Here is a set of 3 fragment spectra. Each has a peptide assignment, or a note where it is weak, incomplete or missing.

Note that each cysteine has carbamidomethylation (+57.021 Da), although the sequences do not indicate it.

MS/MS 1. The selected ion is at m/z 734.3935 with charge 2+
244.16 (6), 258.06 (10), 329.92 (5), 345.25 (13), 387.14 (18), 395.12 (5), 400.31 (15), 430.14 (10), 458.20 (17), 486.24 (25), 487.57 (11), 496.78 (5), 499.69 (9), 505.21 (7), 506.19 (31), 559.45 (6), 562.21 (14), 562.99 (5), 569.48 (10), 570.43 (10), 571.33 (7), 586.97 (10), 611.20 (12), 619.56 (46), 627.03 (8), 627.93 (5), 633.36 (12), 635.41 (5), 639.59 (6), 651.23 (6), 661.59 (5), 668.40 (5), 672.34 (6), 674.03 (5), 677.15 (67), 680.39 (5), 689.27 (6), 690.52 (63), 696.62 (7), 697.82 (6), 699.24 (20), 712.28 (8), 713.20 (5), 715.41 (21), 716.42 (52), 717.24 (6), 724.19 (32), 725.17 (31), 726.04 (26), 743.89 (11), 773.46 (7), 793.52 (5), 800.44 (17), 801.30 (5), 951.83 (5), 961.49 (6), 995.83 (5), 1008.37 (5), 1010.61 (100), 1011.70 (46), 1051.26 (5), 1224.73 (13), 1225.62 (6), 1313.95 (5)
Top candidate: DDNLPLTEAVRPK
P(correct): 99%
Fragment matches:
244.16 y2
400.31 y3
570.43 y5
800.44 y7
1010.61 y9
506.19 y9++
619.56 y11++
677.15 y12++
345.25 b3
458.20 b4
668.40 b6
1224.73 b11
651.23 b6-NH3
430.14 a4
801.30 y7 isotope
1011.70 y9 isotope
1225.62 b11 isotope

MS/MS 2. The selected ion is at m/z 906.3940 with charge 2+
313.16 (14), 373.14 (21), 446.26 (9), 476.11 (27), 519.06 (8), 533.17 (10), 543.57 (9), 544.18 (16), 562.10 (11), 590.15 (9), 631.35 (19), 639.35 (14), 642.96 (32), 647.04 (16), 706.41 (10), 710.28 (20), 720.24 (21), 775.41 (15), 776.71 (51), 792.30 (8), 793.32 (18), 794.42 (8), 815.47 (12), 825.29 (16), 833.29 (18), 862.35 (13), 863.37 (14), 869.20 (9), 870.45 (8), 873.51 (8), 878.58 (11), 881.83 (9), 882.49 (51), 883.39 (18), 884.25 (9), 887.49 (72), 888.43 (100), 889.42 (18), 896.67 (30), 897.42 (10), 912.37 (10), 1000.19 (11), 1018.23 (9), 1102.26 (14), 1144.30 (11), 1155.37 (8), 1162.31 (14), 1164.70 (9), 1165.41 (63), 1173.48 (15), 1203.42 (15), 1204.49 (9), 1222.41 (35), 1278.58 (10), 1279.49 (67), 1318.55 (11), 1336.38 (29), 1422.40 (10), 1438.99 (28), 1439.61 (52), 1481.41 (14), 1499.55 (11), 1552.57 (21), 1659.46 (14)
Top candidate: unknown

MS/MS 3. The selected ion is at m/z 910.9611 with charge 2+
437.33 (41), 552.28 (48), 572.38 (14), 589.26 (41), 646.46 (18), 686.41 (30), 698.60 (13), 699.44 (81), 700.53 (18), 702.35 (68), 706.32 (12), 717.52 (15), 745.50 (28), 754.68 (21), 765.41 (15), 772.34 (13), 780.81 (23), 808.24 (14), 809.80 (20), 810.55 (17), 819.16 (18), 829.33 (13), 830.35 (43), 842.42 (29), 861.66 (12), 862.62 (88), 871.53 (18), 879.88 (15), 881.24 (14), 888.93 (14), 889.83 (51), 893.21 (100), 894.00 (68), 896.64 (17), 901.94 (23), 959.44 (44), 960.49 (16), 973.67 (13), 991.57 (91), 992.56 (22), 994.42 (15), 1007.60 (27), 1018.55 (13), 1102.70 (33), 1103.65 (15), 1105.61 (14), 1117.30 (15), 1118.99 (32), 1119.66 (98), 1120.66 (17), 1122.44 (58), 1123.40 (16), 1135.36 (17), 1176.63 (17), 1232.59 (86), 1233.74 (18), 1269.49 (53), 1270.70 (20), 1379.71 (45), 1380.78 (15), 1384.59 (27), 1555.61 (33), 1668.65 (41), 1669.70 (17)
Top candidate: not identified

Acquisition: The sample material stems from Mus musculus. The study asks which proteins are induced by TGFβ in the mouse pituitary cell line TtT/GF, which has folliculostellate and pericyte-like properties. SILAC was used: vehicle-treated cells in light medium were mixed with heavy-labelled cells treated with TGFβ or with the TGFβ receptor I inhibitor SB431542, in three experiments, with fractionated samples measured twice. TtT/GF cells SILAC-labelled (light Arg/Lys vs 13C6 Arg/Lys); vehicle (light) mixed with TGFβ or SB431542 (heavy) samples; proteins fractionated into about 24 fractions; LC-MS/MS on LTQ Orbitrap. Protein cleavage by trypsin. MS used: LTQ Orbitrap. Fragment m/z values are accurate only to about 0.5.